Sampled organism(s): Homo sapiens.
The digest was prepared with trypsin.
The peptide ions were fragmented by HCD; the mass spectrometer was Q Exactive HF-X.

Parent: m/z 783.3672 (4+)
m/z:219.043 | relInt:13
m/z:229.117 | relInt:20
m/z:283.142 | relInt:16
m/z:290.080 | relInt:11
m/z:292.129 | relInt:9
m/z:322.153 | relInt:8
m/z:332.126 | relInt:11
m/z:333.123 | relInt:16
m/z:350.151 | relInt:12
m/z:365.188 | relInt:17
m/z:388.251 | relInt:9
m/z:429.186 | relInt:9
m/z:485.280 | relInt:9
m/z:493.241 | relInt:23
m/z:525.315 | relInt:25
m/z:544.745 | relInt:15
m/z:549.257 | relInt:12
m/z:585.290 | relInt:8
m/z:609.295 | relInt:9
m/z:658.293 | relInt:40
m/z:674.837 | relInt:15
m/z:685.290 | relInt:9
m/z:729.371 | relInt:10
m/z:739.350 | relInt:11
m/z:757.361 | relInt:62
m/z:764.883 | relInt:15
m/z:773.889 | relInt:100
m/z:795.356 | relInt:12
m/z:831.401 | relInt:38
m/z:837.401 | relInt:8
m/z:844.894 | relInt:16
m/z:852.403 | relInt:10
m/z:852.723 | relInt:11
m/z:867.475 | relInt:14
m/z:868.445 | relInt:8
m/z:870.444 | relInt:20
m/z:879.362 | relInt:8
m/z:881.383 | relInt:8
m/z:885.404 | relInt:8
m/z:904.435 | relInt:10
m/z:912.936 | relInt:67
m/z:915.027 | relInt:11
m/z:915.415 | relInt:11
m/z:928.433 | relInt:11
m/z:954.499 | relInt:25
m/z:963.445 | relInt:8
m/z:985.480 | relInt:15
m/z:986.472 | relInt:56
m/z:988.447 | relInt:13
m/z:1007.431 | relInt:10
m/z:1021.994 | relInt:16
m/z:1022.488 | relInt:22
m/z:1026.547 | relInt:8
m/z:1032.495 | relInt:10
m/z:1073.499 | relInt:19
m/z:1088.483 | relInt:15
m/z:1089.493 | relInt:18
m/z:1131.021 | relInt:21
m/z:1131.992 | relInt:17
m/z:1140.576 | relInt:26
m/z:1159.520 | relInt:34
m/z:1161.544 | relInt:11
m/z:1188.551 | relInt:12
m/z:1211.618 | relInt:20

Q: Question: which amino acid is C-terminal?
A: It is lysine (K).

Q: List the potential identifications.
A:
1. YQHTGAVLDCAFYDPTHAWSGGLDHQLK (prob. 0.99)

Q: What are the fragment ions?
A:
773.889 y14^2+
912.936 y16^2+
757.361 b7
986.472 y17^2+
658.293 b6
831.401 y15^2+
1159.520 b11
1140.576 y10
954.499 y9
525.315 y4
493.241 b9^2+
1022.488 y18^2+ iso1
1131.021 y20^2+
229.117 internal LD
1211.618 y11
870.444 b8
1073.499 y19^2+
1089.493 b10 iso1
1021.994 y18^2+
764.883 y14-18^2+
674.837 y12^2+
544.745 b10^2+
1088.483 b10
985.480 b9
867.475 y8
219.043 internal DC
332.126 internal LDC
739.350 b7-18
290.080 internal DCA
729.371 a7
904.435 y16-17^2+
292.129 b2
429.186 b3
388.251 y3

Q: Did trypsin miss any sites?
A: Missed sites: 0.

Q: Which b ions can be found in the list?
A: b2, b3, b6, b7, b8, b9, b10 and b11.